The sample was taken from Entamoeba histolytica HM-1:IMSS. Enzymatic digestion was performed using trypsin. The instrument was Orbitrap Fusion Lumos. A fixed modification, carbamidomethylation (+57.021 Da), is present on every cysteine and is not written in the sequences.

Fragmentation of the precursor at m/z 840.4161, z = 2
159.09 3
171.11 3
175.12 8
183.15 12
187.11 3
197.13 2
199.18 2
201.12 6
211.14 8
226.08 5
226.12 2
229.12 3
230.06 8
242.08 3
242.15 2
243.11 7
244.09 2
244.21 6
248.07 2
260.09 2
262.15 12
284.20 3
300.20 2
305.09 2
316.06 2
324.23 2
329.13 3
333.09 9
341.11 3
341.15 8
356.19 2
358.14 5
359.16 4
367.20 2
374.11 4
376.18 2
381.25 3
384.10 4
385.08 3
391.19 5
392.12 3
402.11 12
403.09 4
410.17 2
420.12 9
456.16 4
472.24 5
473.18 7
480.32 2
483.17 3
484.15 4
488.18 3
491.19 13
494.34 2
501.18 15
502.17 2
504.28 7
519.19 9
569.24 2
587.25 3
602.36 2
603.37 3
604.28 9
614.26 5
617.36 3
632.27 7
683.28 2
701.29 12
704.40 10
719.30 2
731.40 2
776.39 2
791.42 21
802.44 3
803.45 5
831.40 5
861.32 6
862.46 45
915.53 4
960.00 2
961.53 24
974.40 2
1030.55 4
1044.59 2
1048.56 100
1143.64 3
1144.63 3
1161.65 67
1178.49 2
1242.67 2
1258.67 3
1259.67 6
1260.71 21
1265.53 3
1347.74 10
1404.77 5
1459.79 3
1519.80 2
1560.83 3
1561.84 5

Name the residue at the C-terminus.
Arginine (R).

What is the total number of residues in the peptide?
It has 16 residues.

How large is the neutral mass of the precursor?
It comes to 1678.818 Da, via (m/z − 1.00728) × 2.

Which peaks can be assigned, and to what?
171.11	int. VA
175.12	y_1
187.11	int. SV
201.12	int. IS
242.08	int. N[+0.9840]GS-H2O
248.07	a_2
260.09	int. N[+0.9840]GS
262.15	y_2
305.09	a_3
316.06	b_3-NH3
333.09	b_3
359.16	int. N[+0.9840]GSV
391.19	y_3
392.12	a_4
402.11	b_4-H2O
403.09	b_4-NH3
420.12	b_4
491.19	a_5
501.18	b_5-H2O
502.17	b_5-NH3
504.28	y_4
519.19	b_5
604.28	a_6
614.26	b_6-H2O
617.36	y_5
632.27	b_6
701.29	b_7-H2O
704.40	y_6
719.30	b_7
791.42	y_7
831.40	p-H2O++
862.46	y_8
961.53	y_9
1030.55	y_10-H2O
1048.56	y_10
1143.64	y_11-H2O
1144.63	y_11-NH3
1161.65	y_11
1260.71	y_12
1347.74	y_13
1404.77	y_14
1519.80	y_15

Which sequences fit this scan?
CN[+0.9840]GSVISVASSLLESR
P(correct): 0.99